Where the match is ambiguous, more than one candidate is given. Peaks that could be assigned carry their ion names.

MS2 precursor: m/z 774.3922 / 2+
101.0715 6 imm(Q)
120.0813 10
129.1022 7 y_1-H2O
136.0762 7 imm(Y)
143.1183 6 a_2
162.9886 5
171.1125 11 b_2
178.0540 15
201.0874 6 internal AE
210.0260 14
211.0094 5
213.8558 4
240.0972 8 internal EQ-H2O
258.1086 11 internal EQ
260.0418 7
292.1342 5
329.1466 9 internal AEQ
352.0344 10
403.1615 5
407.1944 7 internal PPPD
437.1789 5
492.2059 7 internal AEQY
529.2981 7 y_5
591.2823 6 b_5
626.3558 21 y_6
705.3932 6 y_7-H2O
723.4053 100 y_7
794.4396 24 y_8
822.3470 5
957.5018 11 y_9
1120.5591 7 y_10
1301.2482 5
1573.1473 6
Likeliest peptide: VAEQYYAPPPDLGK
ID confidence: 99%
Not ruled out: n/a
Formula: C72H106N16O22
Calculated mass: 1546.7668 Da
Bonds covered: 7 of 13
Stretches of unproven order: V1-A2, E3-Q4, P10-K14

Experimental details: Protease for the digest: trypsin. For these measurements the instrument was Q Exactive and fragmentation was done by HCD.